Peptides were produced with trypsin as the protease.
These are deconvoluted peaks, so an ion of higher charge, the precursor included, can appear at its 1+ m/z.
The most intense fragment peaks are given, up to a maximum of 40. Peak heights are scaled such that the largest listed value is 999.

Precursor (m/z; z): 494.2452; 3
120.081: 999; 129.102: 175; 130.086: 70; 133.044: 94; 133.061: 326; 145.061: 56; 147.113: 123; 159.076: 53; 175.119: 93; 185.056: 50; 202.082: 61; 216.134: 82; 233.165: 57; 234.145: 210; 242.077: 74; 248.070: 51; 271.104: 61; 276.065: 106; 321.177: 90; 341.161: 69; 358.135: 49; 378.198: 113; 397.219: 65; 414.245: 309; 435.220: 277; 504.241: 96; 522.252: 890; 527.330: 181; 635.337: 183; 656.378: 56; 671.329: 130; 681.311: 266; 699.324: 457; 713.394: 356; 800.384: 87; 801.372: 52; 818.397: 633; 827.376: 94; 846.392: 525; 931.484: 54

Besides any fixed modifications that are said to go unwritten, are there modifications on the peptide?
Yes. Modification list: carbamidomethylation on C1.

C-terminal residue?
Lysine, symbol K.

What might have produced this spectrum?
C(+57.02)PRPTSFISGGSSK
Conf.: 0.99

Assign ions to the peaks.
120.081 -> imm F; 129.102 -> y1-H2O; 130.086 -> y1-NH3; 133.044 -> a1; 145.061 -> internal-SG; 147.113 -> y1; 202.082 -> internal-SGG; 216.134 -> y2-H2O; 234.145 -> y2; 321.177 -> y3; 341.161 -> b6-H2O^2; 378.198 -> y4; 435.220 -> y5; 504.241 -> y6-H2O; 522.252 -> y6; 635.337 -> y7; 671.329 -> a6; 681.311 -> b6-H2O; 699.324 -> b6; 818.397 -> a7; 846.392 -> b7

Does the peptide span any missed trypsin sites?
Zero.

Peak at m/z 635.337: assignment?
It is y7 at m/z 635.337: the last 7 residues (ISGGSSK), charge 1+.